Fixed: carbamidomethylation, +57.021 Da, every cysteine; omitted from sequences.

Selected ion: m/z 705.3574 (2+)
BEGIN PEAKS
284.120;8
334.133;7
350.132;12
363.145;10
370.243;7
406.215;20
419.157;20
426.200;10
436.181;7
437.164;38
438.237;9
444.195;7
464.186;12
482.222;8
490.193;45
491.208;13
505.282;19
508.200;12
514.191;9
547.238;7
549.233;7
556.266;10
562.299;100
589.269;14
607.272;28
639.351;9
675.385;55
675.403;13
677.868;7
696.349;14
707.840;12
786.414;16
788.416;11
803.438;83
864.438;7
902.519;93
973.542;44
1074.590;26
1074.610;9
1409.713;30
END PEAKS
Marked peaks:
  406.215 y4
  505.282 y5 +V
  562.299 y6 +G
  675.385 y7 +L
  803.438 y8 +Q
  902.519 y9 +V
  973.542 y10 +A
  1074.590 y11 +T
  437.164 b4
  508.200 b5 +A
  607.272 b6 +V
  786.414 y8-NH3
  419.157 b4-H2O
  490.193 b5-H2O
  589.269 b6-H2O
  696.349 precursor-H2O^2
Possible identities:
1. N[+0.9840]GYTAVQLGVGMAK: near certain, 98%
Formula: C61H100N16O20S
Precursor mass error: -1.3 ppm
Explained intensity: 72%
Protein: Large ribosomal subunit protein uL3 (rplC, Q57CQ8)
Protein positions: 44-57
Organism: Brucella abortus

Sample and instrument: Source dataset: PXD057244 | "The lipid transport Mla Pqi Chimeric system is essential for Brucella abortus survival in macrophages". In terms of species, the sample is from Brucella abortus. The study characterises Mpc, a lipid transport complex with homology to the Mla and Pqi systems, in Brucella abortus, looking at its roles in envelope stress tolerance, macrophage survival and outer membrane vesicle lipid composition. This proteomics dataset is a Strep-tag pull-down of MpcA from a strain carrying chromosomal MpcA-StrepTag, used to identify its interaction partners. Sample conditions: material: cell lysate; extract: Strep-tag affinity pull-down of MpcA (MagStrep XT beads). Digestion of the proteins employed trypsin. The mass spectrometer was timsTOF Pro.